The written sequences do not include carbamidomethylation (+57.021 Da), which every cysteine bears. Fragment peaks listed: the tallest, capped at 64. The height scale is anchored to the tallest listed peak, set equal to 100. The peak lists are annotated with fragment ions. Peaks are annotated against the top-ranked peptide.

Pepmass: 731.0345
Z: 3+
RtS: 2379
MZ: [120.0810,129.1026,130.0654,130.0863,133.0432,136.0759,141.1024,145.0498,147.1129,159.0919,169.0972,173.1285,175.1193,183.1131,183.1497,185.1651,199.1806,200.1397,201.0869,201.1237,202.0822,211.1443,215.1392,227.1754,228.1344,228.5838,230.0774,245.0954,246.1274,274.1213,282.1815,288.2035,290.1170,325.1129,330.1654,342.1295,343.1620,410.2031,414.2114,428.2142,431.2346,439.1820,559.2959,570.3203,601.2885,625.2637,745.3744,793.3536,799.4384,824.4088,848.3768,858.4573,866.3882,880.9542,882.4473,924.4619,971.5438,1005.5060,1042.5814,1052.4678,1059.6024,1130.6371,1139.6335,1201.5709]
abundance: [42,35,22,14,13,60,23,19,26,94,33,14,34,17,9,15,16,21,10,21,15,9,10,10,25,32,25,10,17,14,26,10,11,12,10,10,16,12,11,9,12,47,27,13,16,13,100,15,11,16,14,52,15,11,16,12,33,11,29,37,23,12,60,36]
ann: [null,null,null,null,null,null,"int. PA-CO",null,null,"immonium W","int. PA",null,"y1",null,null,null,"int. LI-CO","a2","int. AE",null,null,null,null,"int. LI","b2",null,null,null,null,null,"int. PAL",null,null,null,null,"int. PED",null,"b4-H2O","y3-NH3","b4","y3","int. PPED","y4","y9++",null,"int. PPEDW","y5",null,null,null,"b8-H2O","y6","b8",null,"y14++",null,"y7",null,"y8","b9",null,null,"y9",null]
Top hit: QVAEPPEDWPALIWQQQR
Assignment confidence: 99%
Alternatives: none found
Formula: C100H147N27O29 | Explained intensity: 55% | Protein: Enhancer of mRNA-decapping protein 4 (EDC4, Q6P2E9) | Organism: Homo sapiens | Peptide ends: one end was not made by the enzyme

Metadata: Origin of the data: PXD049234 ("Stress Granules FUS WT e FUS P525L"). The material is from Homo sapiens. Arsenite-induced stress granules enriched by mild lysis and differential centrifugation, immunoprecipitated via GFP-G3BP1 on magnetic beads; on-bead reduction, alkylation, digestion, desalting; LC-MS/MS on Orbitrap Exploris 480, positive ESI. Sample conditions: material: stress granule immunoprecipitate; genotype: FUS wild type; treatment: anti-GFP pull-down (GFP-G3BP1); stress: sodium arsenite 0.5 mM. The enzyme used for digestion was trypsin. The instrument was Orbitrap Exploris 480, and the fragmentation method was HCD.